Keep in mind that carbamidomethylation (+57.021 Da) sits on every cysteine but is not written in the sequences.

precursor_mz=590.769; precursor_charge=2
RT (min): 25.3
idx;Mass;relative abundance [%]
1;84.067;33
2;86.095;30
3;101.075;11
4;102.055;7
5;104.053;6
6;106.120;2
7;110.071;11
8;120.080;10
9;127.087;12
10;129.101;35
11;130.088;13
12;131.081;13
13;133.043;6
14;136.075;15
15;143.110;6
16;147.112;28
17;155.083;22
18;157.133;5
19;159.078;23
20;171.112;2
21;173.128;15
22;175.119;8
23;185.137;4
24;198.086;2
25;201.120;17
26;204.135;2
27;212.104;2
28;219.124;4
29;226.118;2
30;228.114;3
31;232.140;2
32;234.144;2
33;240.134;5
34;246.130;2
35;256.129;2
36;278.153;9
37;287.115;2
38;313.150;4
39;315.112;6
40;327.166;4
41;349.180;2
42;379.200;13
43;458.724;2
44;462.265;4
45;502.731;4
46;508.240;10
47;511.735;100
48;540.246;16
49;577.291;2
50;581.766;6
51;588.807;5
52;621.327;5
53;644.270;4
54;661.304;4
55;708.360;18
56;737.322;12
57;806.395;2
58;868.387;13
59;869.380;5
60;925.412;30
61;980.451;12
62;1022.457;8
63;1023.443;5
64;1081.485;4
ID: TGPGCSIETMK
ID confidence: very strong
Mods: only the fixed ones | Formula: C47H81N13O18S2 | Share of listed intensity explained: 66% | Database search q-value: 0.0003 | Neutral mass: 1179.523 Da | Stretches of unproven order: none
Fragment assignments:
147.112 → y1
278.153 → y2
379.200 → y3
508.240 → y4
621.327 → y5
708.360 → y6
868.387 → y7
925.412 → y8
1022.457 → y9
511.735 → y9²⁺
540.246 → y10²⁺
159.078 → b2
256.129 → b3
313.150 → b4
129.101 → y1-H2O
130.088 → y1-NH3
502.731 → y9-H2O²⁺
131.081 → a2
581.766 → precursor-H2O²⁺
127.087 → int GP-CO
155.083 → int GP
212.104 → int GPG
315.112 → int PGC
644.270 → int PGCSIE
86.095 → imm L/I
102.055 → imm E
104.053 → imm M
133.043 → imm C(cam)

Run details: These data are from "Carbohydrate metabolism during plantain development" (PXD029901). Sample organism: Musa AAB Group. Lyophilized fruit pulp; phenol extraction with ammonium acetate precipitation; 20 µg protein trypsin digested, C18 spin column cleanup; Ultimate 3000 UPLC with Q Exactive Orbitrap; label-free quantification in Progenesis with Mascot search. Conditions of this sample: material: fruit pulp; extract: phenol extraction, ammonium acetate precipitation, tryptic digest. Proteolytic enzyme: trypsin. Instrument = Q Exactive.